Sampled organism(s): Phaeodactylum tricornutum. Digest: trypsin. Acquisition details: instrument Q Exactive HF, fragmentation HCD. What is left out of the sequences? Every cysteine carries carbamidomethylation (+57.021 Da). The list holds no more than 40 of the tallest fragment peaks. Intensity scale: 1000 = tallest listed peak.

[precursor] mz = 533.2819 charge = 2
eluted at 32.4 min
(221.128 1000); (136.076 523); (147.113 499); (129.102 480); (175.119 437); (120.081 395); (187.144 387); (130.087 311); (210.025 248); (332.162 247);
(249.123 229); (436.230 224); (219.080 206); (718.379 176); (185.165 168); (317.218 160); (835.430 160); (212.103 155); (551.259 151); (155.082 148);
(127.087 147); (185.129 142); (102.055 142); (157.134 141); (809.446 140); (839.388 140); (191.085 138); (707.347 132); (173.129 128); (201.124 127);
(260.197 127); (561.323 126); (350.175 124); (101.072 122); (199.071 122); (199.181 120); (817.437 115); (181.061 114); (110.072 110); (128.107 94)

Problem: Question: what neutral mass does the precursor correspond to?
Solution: 1064.549 Da, from (m/z − 1.00728) × 2.

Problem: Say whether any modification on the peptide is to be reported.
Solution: No, none to report.

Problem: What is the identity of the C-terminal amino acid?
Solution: Residue: lysine (K).

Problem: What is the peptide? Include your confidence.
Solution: TFVSGAADGLK (confidence 0.99)

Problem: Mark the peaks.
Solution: 120.081: imm. F, 129.102: y1-H2O, 130.087: y1-NH3, 147.113: y1, 221.128: a2, 249.123: b2, 260.197: y2, 317.218: y3, 718.379: y8, 817.437: y9